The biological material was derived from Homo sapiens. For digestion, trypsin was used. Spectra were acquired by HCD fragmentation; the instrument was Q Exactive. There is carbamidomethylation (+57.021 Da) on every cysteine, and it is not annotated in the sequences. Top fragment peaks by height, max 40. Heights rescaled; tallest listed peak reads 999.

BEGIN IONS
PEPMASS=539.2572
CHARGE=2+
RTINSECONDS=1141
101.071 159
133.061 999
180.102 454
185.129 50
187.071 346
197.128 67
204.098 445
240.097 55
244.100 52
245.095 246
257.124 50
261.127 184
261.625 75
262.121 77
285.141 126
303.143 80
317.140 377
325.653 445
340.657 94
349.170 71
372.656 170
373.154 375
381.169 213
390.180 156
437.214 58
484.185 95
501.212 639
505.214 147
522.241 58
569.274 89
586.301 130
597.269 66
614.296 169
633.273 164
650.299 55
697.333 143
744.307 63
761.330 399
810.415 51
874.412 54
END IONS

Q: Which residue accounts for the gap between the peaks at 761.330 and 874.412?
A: The match is leucine or isoleucine (L/I): gap 113.082, residue mass 113.084.

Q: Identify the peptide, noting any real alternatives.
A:
1. LM[+15.9949]PM[+15.9949]QQIAN	99%

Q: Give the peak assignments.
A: 133.061 (y1 +N), 204.098 (y2 +A), 261.127 (b2 +LM[+15.9949]), 505.214 (b4 +PM[+15.9949]), 633.273 (b5 +Q), 761.330 (b6 +Q), 874.412 (b7 +I), 187.071 (y2-NH3), 197.128 (b2-CH4SO), 569.274 (b5-CH4SO), 697.333 (b6-CH4SO), 744.307 (b6-NH3), 810.415 (b7-CH4SO), 373.154 (int. PM[+15.9949]Q), 501.212 (int. PM[+15.9949]QQ), 614.296 (int. PM[+15.9949]QQI), 101.071 (Imm-Q)

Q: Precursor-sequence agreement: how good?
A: Since the calculated m/z is 539.2570, the error works out to +0.4 ppm.